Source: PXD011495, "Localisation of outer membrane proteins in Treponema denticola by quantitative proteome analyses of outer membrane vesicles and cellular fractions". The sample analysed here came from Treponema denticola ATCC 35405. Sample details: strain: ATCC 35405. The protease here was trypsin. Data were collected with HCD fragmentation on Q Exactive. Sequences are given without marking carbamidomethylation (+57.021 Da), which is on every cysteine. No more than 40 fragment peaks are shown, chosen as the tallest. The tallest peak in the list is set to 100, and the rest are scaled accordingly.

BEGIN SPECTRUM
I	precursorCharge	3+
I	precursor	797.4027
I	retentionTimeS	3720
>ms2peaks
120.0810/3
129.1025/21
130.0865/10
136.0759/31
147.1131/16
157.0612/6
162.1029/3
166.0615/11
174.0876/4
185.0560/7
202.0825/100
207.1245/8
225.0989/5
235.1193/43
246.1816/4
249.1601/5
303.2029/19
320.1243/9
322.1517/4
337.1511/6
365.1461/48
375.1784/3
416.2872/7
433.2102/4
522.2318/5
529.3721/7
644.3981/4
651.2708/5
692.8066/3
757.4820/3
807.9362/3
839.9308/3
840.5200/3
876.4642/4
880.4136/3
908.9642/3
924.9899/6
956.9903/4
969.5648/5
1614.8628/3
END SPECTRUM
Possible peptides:
1. SNYIPHSAEETKEM(ox)LDLIGVK [99%]
Modifications: oxidation on M14; Chemical formula: C104H168N26O36S; Intensity explained: 87%; Cleavages seen: 11 of 20; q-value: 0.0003
Assignments:
| m/z | ion |
|---|---|
| 129.1025 | y1-H2O |
| 130.0865 | y1-NH3 |
| 136.0759 | imm. Y |
| 147.1131 | y1 |
| 174.0876 | a2 |
| 185.0560 | b2-NH3 |
| 202.0825 | b2 |
| 207.1245 | int(PH-CO) |
| 225.0989 | int(HS) |
| 235.1193 | int(PH) |
| 246.1816 | y2 |
| 303.2029 | y3 |
| 322.1517 | int(PHS) |
| 337.1511 | a3 |
| 365.1461 | b3 |
| 416.2872 | y4 |
| 522.2318 | int(PHSAE) |
| 529.3721 | y5 |
| 644.3981 | y6 |
| 651.2708 | int(PHSAEE) |
| 757.4820 | y7 |
| 807.9362 | y15-CH4SO++ |
| 839.9308 | y15++ |
| 840.5200 | y8-CH4SO |
| 924.9899 | y17-CH4SO++ |
| 956.9903 | y17++ |
| 969.5648 | y9-CH4SO |
| 1614.8628 | y15-CH4SO |